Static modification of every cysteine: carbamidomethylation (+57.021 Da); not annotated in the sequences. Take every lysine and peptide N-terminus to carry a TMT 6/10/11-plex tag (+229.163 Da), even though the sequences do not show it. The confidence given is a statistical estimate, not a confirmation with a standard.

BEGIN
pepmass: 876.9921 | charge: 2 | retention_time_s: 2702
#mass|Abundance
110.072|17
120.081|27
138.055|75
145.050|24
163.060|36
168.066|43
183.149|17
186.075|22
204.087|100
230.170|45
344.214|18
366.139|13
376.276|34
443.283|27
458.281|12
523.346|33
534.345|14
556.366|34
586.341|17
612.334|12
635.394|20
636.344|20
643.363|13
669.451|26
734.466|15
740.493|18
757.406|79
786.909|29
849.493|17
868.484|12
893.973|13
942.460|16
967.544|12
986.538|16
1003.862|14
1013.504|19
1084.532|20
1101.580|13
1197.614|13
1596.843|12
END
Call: NVLLAAGSCDFK
Assignment confidence: confident, 99%
Chemical formula: C72[13C]8H131N17[15N]2O22S | Theoretical neutral mass: 1751.9646 Da | Precursor mass error: +2.9 ppm | Share of listed intensity explained: 34% | Bonds covered: 8 of 11 | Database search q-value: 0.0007 | Measured neutral mass: 1751.970 Da | Peptide ends: one end was not made by the enzyme
Matched peaks: imm. F at 120.081, whole tag at 230.170, b1 at 344.214, y1 at 376.276, b2 at 443.283, y2 at 523.346, b3 at 556.366, b4 at 669.451, b5 at 740.493, prec-NH3++ at 868.484, y6 at 942.460, y7 at 1013.504, y8 at 1084.532, y9 at 1197.614

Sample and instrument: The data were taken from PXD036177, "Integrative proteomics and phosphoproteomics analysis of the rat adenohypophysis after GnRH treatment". Organism of origin: Rattus norvegicus. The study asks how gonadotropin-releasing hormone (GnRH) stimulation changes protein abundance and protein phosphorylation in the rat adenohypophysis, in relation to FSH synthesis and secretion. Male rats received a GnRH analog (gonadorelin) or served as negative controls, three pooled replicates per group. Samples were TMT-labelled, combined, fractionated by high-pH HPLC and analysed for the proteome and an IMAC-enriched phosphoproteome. Recorded for this sample: material: adenohypophysis; multiplexed conditions: negative control and GnRH (gonadorelin) treated. The digest was prepared with trypsin. Instrument used: Q Exactive HF. Fragmentation used: HCD.